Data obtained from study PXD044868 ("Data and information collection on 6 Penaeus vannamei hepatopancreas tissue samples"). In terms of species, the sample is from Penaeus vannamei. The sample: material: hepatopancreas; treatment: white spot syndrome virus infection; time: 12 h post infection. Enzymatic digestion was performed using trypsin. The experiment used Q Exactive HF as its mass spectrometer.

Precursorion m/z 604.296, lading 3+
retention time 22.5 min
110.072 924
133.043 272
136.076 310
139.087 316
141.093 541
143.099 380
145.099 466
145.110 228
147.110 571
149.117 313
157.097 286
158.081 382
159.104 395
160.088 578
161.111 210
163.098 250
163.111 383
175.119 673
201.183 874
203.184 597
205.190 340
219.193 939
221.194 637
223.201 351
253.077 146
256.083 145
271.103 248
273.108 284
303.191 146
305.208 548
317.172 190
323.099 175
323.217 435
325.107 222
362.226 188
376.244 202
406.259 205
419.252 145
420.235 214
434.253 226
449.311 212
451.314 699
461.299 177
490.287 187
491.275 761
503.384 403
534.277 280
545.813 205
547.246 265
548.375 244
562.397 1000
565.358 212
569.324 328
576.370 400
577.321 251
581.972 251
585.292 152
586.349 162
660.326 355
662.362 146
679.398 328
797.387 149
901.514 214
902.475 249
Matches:
#1 (itraq8)-TYPSSC(pam)HLENER, probability 40%
#2 none of these, probability 60%
Peak labels: 110.072 = immonium H, 136.076 = immonium Y, 175.119 = y1, 406.259 = b1, 547.246 = y4, 569.324 = b2, 660.326 = y5, 797.387 = y6